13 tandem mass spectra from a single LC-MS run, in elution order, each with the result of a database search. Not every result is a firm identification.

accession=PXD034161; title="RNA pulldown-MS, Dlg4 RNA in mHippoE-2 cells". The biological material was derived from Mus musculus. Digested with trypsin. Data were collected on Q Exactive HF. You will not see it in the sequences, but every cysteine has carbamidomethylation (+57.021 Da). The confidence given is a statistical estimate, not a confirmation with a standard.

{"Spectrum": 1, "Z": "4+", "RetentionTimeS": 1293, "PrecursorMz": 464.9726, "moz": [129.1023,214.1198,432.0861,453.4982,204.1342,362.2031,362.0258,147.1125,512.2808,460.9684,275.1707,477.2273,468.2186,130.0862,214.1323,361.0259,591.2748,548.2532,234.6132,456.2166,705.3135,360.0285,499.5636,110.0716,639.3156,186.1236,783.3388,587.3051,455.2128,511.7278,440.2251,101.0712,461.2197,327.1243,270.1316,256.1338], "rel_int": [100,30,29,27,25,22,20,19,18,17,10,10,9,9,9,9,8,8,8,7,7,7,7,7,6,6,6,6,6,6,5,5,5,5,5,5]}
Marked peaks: {"147.1125": "y1", "204.1342": "y2", "275.1707": "y3", "362.2031": "y4", "477.2273": "y5", "591.2748": "y6", "705.3135": "y7", "468.2186": "b4", "234.6132": "b4 2+", "270.1316": "b5 2+", "456.2166": "b8 2+", "129.1023": "y1-H2O", "130.0862": "y1-NH3", "186.1236": "y2-H2O", "440.2251": "a4", "101.0712": "immonium Q", "110.0716": "immonium H"}
Candidate sequences:
#1 SKDHAEDKLQNNDSAGK	99%
Modified residues: none; Monoisotopic mass: 1855.8660 Da; Bond coverage: 10 of 16; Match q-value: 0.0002; From protein: Serine/arginine-rich splicing factor 4 (Srsf4, Q8VE97); Location: 270-286; Taxon: Mus musculus

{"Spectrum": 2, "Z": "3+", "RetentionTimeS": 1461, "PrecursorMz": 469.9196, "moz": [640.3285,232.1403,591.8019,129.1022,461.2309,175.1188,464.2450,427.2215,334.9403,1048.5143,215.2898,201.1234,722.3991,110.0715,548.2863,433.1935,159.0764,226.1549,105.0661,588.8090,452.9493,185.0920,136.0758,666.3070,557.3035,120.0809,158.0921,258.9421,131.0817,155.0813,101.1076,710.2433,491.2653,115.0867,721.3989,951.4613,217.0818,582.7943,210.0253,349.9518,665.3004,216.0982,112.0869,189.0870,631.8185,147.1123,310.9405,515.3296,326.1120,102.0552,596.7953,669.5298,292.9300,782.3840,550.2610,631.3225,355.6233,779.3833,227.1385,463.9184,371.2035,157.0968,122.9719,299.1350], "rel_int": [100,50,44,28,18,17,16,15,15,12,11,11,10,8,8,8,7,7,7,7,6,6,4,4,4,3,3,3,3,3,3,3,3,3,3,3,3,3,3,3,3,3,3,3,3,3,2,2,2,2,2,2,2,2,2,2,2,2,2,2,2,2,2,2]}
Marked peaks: {"175.1188": "y1", "232.1403": "y2", "557.3035": "y5", "491.2653": "y9 2+", "548.2863": "y11 2+", "591.8019": "y12 2+", "640.3285": "y13 2+", "427.2215": "y13 3+", "226.1549": "b2", "157.0968": "b3 2+", "588.8090": "b12 2+", "158.0921": "y1-NH3", "582.7943": "y12-H2O 2+", "631.3225": "y13-H2O 2+", "631.8185": "y13-NH3 2+", "105.0661": "b2-NH3 2+", "101.1076": "a1", "463.9184": "p-H2O 3+", "464.2450": "p-NH3 3+", "155.0813": "internal-GP", "185.0920": "internal-PS", "299.1350": "internal-PSGG", "112.0869": "immonium R-NH3"}
Candidate sequences:
#1 KPSGGPGNRPLDGR	99%
Modified residues: none; Monoisotopic mass: 1406.7379 Da; Bond coverage: 7 of 13; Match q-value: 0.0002; From protein: Rho guanine nucleotide exchange factor 17 (Arhgef17, Q80U35); Location: 484-497; Taxon: Mus musculus

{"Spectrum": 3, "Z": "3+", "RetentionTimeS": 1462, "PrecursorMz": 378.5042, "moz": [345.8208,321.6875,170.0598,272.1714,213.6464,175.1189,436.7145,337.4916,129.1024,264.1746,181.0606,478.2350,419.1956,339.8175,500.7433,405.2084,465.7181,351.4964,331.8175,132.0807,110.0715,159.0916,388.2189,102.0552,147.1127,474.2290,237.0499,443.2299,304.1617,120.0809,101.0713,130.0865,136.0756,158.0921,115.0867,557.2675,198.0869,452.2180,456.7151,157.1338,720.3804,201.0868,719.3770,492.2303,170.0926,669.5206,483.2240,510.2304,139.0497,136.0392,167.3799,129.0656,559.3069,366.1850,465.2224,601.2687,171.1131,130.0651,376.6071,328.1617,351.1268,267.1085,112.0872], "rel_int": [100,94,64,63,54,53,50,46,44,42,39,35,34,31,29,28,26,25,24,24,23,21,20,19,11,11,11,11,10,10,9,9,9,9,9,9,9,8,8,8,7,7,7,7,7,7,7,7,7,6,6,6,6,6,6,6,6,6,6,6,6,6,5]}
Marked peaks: {"175.1189": "y1", "272.1714": "y2", "264.1746": "y4 2+", "321.6875": "y5 2+", "436.7145": "y7 2+", "510.2304": "y8 2+", "158.0921": "y1-NH3", "478.2350": "y8-CH4SO 2+", "198.0869": "b2-CH4SO", "112.0872": "immonium R-NH3"}
Candidate sequences:
#1 NM(ox)DDDRVPR	99%
Modified residues: oxidation on M2; Monoisotopic mass: 1132.4931 Da; Bond coverage: 6 of 8; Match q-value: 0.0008; From protein: Eukaryotic translation initiation factor 3 subunit A (Eif3a, P23116); Location: 1112-1120; Taxon: Mus musculus

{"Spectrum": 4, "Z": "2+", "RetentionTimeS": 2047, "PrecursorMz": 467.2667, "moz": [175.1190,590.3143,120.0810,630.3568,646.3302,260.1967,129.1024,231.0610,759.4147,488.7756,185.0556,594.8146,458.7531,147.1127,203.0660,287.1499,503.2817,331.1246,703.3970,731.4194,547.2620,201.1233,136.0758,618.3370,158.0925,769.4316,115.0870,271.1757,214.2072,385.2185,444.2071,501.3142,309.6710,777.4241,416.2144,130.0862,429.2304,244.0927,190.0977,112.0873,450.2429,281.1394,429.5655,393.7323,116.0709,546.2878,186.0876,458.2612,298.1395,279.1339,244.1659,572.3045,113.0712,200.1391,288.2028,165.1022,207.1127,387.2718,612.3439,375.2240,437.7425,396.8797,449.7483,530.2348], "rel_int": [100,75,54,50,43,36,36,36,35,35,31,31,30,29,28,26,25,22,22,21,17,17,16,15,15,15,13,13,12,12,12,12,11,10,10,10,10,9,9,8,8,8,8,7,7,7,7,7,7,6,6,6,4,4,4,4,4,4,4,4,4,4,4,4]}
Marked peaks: {"175.1190": "y1", "288.2028": "y2", "387.2718": "y3", "501.3142": "y4", "630.3568": "y5", "393.7323": "y6 2+", "547.2620": "b4", "646.3302": "b5", "759.4147": "b6", "158.0925": "y1-NH3", "271.1757": "y2-NH3", "612.3439": "y5-H2O", "769.4316": "y6-NH3", "385.2185": "y6-NH3 2+", "287.1499": "b2-NH3", "530.2348": "b4-NH3", "618.3370": "a5", "731.4194": "a6", "458.2612": "p-H2O 2+", "458.7531": "p-NH3 2+", "112.0873": "immonium R-NH3", "120.0810": "immonium F"}
Candidate sequences:
#1 FRENVLR	99%
Modified residues: none; Monoisotopic mass: 932.5192 Da; Bond coverage: 6 of 6; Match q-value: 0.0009

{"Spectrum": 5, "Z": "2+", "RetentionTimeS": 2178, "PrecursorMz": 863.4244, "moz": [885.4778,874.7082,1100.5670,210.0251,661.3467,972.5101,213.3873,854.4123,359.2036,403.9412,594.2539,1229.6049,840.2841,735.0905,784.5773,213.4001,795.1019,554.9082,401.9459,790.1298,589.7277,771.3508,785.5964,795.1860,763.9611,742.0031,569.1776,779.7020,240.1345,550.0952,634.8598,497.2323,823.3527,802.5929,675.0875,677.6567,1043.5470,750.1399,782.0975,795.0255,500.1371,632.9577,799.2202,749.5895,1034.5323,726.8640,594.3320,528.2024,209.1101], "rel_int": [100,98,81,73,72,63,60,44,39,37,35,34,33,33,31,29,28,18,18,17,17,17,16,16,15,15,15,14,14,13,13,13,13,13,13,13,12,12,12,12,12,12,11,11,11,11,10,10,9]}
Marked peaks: {"359.2036": "y3", "885.4778": "y9", "972.5101": "y10", "1043.5470": "y11", "1100.5670": "y12", "1229.6049": "y13", "240.1345": "b2", "497.2323": "b5", "823.3527": "b9-H2O", "854.4123": "p-H2O 2+"}
Candidate sequences:
#1 (pyro)-QKEGAEGASPSLSAAPSR	90%
Modified residues: cyclisation to pyroglutamate on the N-terminus; Monoisotopic mass: 1724.8329 Da; Bond coverage: 7 of 17; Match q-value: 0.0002

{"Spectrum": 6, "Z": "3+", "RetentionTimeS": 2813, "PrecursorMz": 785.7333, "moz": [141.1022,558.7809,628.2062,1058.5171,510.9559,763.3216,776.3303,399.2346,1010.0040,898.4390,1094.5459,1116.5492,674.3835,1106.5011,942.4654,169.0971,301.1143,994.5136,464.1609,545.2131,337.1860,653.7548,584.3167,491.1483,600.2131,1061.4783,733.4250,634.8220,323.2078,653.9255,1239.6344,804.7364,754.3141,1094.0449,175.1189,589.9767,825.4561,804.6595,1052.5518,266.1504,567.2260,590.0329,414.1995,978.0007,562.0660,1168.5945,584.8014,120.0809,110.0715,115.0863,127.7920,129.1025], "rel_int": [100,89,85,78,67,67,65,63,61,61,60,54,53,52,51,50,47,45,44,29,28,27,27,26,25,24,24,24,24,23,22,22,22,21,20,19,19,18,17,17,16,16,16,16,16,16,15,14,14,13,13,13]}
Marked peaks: {"1116.5492": "y10", "558.7809": "y10 2+", "1010.0040": "y19 2+", "1094.0449": "y21 2+", "169.0971": "b2", "266.1504": "b3", "337.1860": "b4", "1168.5945": "b12", "584.8014": "b12 2+", "1239.6344": "b13", "129.1025": "y1-H2O", "1052.5518": "y10-CH4SO", "978.0007": "y19-CH4SO 2+", "141.1022": "a2", "323.2078": "internal-PPK"}
Candidate sequences:
#1 APPAPPKPEPGEAPGVAQCM(ox)PLK	60%

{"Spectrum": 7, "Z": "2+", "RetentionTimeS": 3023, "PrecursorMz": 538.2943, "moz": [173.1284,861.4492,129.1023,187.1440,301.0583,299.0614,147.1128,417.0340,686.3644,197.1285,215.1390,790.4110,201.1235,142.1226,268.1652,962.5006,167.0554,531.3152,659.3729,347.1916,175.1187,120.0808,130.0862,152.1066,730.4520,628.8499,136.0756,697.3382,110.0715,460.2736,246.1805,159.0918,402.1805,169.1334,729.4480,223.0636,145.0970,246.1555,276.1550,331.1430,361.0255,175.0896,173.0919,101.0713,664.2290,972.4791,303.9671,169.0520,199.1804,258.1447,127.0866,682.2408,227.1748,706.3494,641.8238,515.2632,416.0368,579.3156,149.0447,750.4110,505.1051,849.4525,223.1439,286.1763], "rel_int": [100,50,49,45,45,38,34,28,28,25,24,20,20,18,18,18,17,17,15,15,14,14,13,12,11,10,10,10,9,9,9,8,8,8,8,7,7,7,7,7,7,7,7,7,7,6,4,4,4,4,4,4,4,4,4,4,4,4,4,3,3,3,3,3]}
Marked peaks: {"147.1128": "y1", "276.1550": "y2", "347.1916": "y3", "460.2736": "y4", "531.3152": "y5", "659.3729": "y6", "790.4110": "y7", "861.4492": "y8", "962.5006": "y9", "215.1390": "b2", "286.1763": "b3", "129.1023": "y1-H2O", "130.0862": "y1-NH3", "258.1447": "y2-H2O", "197.1285": "b2-H2O", "268.1652": "b3-H2O", "187.1440": "a2", "331.1430": "internal-AMQ", "402.1805": "internal-AMQA", "101.0713": "immonium Q"}
Candidate sequences:
#1 LTAMQALAEK	99%
Modified residues: none; Monoisotopic mass: 1074.5743 Da; Bond coverage: 9 of 9; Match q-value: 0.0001; From protein: Centrosomal protein of 57 kDa (Cep57, Q8CEE0); Location: 199-208; Taxon: Mus musculus

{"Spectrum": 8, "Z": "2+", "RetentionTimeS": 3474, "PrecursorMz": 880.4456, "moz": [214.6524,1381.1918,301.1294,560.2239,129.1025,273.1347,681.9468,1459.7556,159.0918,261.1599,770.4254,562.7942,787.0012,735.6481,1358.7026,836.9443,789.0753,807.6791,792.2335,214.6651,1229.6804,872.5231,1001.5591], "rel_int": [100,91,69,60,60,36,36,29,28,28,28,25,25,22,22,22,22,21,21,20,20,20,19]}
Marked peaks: {"872.5231": "y9", "1001.5591": "y10", "1229.6804": "y12", "1358.7026": "y13", "1459.7556": "y14", "301.1294": "b2", "129.1025": "y1-H2O", "273.1347": "a2", "159.0918": "immonium W"}
Candidate sequences:
#1 NWTEDIEGGISSPVKK	90%
Modified residues: none; Monoisotopic mass: 1758.8788 Da; Bond coverage: 5 of 15; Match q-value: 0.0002; From protein: Nuclear factor 1 C-type (Nfic, P70255); Location: 312-327; Taxon: Mus musculus

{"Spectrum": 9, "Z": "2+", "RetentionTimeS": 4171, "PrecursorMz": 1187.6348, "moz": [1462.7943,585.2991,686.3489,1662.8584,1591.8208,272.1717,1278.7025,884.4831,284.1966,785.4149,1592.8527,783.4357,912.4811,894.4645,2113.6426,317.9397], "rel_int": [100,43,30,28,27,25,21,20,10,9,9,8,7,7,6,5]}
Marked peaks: {"272.1717": "y2", "585.2991": "y5", "686.3489": "y6", "785.4149": "y7", "884.4831": "y8", "1278.7025": "y12", "1462.7943": "y14", "1591.8208": "y15", "1662.8584": "y16", "284.1966": "b3", "783.4357": "b8", "912.4811": "b9", "894.4645": "b9-H2O"}
Candidate sequences:
#1 GLLATQQAEPSPPSIVVTPSEPR	90%
Modified residues: none; Monoisotopic mass: 2373.2540 Da; Bond coverage: 10 of 22; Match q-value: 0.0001; From protein: Striated muscle-specific serine/threonine-protein kinase (Speg, Q62407); Location: 2854-2876; Taxon: Mus musculus

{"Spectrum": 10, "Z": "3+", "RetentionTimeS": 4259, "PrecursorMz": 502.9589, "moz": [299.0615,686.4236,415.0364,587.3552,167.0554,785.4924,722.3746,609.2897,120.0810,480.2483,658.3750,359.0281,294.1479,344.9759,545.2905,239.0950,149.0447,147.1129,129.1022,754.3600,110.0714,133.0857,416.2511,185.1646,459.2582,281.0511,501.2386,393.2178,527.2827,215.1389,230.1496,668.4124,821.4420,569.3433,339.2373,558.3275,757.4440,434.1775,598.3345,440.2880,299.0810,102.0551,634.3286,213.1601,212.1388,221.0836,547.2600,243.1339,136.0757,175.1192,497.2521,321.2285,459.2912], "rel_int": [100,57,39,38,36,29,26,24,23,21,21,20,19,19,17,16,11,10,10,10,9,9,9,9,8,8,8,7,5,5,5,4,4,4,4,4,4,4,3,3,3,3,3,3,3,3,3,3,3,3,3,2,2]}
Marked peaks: {"147.1129": "y1", "294.1479": "y2", "393.2178": "y3", "480.2483": "y4", "609.2897": "y5", "722.3746": "y6", "821.4420": "y7", "339.2373": "b3", "440.2880": "b4", "587.3552": "b5", "686.4236": "b6", "785.4924": "b7", "129.1022": "y1-H2O", "230.1496": "y2-CH4SO", "416.2511": "y4-CH4SO", "545.2905": "y5-CH4SO", "658.3750": "y6-CH4SO", "757.4440": "y7-CH4SO", "321.2285": "b3-H2O", "569.3433": "b5-H2O", "668.4124": "b6-H2O", "459.2582": "internal-PITF", "558.3275": "internal-PITFV", "102.0551": "immonium E", "120.0810": "immonium F"}
Candidate sequences:
#1 KPITFVVLESVM(ox)K	99%
Modified residues: oxidation on M12; Monoisotopic mass: 1505.8527 Da; Bond coverage: 10 of 12; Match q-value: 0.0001; From protein: RNA N(6)-adenosine-methyltransferase METTL16 (Mettl16, Q9CQG2); Location: 310-322; Taxon: Mus musculus

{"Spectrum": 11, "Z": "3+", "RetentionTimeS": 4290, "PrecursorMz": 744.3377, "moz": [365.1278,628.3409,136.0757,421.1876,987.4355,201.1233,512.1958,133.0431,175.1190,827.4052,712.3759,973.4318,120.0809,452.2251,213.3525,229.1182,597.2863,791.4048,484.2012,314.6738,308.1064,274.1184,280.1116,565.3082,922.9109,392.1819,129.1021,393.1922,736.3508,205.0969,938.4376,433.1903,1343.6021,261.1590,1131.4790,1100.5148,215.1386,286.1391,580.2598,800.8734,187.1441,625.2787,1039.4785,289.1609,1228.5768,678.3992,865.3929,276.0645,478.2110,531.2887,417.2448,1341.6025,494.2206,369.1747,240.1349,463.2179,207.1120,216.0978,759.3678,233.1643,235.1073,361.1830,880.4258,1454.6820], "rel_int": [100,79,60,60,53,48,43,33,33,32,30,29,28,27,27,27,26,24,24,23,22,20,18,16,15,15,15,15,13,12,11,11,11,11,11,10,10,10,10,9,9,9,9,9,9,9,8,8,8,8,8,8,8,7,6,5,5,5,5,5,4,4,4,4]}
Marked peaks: {"175.1190": "y1", "289.1609": "y2", "452.2251": "y3", "565.3082": "y4", "712.3759": "y5", "827.4052": "y6", "987.4355": "y7", "494.2206": "y7 2+", "1100.5148": "y8", "1228.5768": "y9", "1343.6021": "y10", "736.3508": "y11 2+", "800.8734": "y12 2+", "865.3929": "y13 2+", "922.9109": "y14 2+", "973.4318": "y15 2+", "286.1391": "b3", "1131.4790": "b10", "1454.6820": "y11-NH3", "369.1747": "b4-H2O", "484.2012": "b5-H2O", "120.0809": "immonium F", "133.0431": "immonium C(cam)", "136.0757": "immonium Y"}
Candidate sequences:
#1 GDLTDEEKDQICDFLYNR	99%
Modified residues: only the fixed ones; Monoisotopic mass: 2229.9848 Da; Bond coverage: 15 of 17; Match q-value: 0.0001; From protein: ATP-dependent DNA helicase Q4 (Recql4, Q75NR7); Location: 1050-1067; Taxon: Mus musculus
Another precursor seems to contribute: DLYANTVLSGGTTM(ox)YPGIADR (3+, m/z 744.36): b2 229.1182, y3 361.1830, b3 392.1819, b4 463.2179, y5 531.2887, y6 628.3409, y7 791.4048, y8 938.4376, y13 1341.6025

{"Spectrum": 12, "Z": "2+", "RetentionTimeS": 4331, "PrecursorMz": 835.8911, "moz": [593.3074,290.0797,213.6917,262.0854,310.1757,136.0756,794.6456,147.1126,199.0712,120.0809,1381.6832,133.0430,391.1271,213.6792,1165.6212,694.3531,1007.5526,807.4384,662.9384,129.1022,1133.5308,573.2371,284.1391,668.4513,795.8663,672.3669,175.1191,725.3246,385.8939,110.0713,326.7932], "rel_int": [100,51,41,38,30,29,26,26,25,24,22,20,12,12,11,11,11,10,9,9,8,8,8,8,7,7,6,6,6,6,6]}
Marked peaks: {"147.1126": "y1", "310.1757": "y2", "593.3074": "y4", "694.3531": "y5", "807.4384": "y6", "1007.5526": "y8", "1165.6212": "y10", "290.0797": "b2", "391.1271": "b3", "129.1022": "y1-H2O", "133.0430": "a1", "262.0854": "a2", "284.1391": "internal-PW", "136.0756": "immonium Y"}
Candidate sequences:
#1 CETDGTSILTPWYK	99%
Modified residues: only the fixed ones; Monoisotopic mass: 1669.7658 Da; Bond coverage: 9 of 13; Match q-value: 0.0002; From protein: Nuclear cap-binding protein subunit 1 (Ncbp1, Q3UYV9); Location: 728-741; Taxon: Mus musculus

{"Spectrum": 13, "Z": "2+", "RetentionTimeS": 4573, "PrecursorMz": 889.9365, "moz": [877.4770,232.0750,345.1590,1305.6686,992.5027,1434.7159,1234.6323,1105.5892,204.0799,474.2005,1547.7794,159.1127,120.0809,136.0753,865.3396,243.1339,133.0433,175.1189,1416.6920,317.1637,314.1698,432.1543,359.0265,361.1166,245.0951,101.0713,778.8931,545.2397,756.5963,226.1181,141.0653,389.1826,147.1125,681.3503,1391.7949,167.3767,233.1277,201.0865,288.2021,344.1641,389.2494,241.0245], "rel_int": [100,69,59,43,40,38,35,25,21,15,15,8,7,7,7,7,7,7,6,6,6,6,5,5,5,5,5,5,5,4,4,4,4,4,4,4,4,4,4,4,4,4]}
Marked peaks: {"175.1189": "y1", "288.2021": "y2", "389.2494": "y3", "681.3503": "y5", "877.4770": "y7", "992.5027": "y8", "1105.5892": "y9", "1234.6323": "y10", "1305.6686": "y11", "1434.7159": "y12", "1547.7794": "y13", "232.0750": "b2", "345.1590": "b3", "474.2005": "b4", "545.2397": "b5", "1416.6920": "y12-H2O", "133.0433": "a1", "204.0799": "a2", "317.1637": "a3", "201.0865": "internal-EA", "243.1339": "internal-IE", "314.1698": "internal-AIE", "136.0753": "immonium Y"}
Candidate sequences:
#1 CAIEAELDPVEYTLR	99%
Modified residues: only the fixed ones; Monoisotopic mass: 1777.8557 Da; Bond coverage: 11 of 14; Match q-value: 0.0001; From protein: Ribonuclease P protein subunit p20 (Pop7, Q9DCH2); Location: 9-23; Taxon: Mus musculus